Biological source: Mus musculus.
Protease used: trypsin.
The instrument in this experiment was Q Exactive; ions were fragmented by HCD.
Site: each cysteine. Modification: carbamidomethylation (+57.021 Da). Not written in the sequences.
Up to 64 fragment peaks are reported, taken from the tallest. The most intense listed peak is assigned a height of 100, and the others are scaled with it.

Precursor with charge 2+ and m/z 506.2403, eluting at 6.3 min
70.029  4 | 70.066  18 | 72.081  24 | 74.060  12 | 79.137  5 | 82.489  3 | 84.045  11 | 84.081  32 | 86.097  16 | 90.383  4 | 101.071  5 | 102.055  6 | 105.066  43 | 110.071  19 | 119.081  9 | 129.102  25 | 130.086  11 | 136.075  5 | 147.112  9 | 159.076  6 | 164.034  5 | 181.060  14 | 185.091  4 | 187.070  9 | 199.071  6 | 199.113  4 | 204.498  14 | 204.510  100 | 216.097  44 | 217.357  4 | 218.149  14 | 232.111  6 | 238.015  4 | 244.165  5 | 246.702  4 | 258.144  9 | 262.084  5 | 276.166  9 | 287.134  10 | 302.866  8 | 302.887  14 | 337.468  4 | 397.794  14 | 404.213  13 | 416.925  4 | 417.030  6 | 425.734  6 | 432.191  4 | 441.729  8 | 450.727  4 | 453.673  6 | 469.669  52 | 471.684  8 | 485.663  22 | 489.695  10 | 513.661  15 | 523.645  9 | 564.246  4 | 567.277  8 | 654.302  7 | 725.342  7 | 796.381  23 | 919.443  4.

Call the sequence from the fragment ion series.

Precursor: m/z 506.2403; charge: 2+; neutral mass: 1010.466 Da.

Reading from the C-terminal end, the y series starts at water plus a proton (19.018):
y1 147.112: +128.094 = K
y2 218.149: +71.037 = A
y? 404.213: +186.064 = a mass that would fit W, or A + D, or E + G
y? 567.277: +163.064 = Y
y? 654.302: +87.025 = S
y? 725.342: +71.040 = A
y? 796.381: +71.039 = A
From: last y ion; to: whole peptide (MH+); difference: 215.09 = a mass that would fit N + T, or Q + S

The b series is read from the N-terminus and starts from a proton (1.007):
b2 216.097: +215.090 = a mass that would fit N + T, or Q + S
b3 287.134: +71.037 = A

Putting the steps together: (215.090 Da)AASY(186.064 Da)AK. This is not a full sequence.

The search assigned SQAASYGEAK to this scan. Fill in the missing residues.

SQ weighs 215.091, for the gap of 215.090.
GE weighs 186.064, for the gap of 186.064.
Its calculated mass is 1010.467 Da, and the precursor gives 1010.466.

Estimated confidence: 99%
Identified fragments: b_2 216.097 | imm K-NH3 84.081 | y_1-H2O 129.102 | y_8 796.381 | y_2 218.149 | y_4 404.213 | y_1-NH3 130.086 | imm E-H2O 84.045 | b_3 287.134 | y_1 147.112 | y_5 567.277 | y_7 725.342 | y_6 654.302 | b_2-NH3 199.071 | imm E 102.055 | imm Q 101.071 | imm Y 136.075